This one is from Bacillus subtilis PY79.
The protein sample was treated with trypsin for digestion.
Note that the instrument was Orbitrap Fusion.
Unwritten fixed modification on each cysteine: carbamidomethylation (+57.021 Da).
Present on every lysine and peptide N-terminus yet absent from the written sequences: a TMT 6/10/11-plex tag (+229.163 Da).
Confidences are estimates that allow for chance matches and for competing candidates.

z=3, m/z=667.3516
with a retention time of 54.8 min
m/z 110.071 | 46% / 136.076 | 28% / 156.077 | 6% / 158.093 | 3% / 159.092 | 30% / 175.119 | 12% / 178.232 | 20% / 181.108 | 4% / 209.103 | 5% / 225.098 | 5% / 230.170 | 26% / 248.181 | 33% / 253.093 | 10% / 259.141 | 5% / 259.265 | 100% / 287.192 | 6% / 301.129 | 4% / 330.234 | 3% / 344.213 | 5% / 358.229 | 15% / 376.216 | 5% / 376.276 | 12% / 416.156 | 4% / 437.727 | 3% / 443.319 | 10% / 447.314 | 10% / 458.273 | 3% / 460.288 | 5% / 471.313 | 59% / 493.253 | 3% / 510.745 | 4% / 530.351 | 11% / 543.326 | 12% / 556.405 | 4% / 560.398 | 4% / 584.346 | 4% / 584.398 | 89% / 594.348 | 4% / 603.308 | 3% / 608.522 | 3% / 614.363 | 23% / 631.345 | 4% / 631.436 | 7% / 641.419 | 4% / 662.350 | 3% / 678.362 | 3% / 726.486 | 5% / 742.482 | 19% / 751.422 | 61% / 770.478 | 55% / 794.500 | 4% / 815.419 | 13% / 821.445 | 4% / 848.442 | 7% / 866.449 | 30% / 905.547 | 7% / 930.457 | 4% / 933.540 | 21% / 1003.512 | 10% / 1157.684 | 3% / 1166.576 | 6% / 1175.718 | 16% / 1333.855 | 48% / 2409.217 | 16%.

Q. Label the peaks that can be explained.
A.
  175.119 y1
  460.288 y4
  678.362 y6
  815.419 y7
  287.192 b1
  358.229 b2
  471.313 b3
  584.398 b4
  770.478 b5
  933.540 b6
  158.093 y1-NH3
  259.141 y2-NH3
  543.326 y5-CH4SO
  614.363 y6-CH4SO
  751.422 y7-CH4SO
  866.449 y8-CH4SO
  1003.512 y9-CH4SO
  1166.576 y10-CH4SO
  330.234 a2
  443.319 a3
  556.405 a4
  742.482 a5
  905.547 a6
  181.108 HA-CO internal
  209.103 HA internal
  225.098 HD-CO internal
  253.093 HD internal
  301.129 YH internal
  416.156 YHD internal
  110.071 H immonium
  136.076 Y immonium
  159.092 W immonium
  230.170 tag ion

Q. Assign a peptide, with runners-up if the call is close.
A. GAILWYHDHAM[Oxidation]ALTR
Estimated probability: 0.99
Other candidates: nothing close

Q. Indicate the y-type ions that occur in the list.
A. y1, y4, y6 and y7.

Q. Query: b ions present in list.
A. b1, b2, b3, b4, b5 and b6.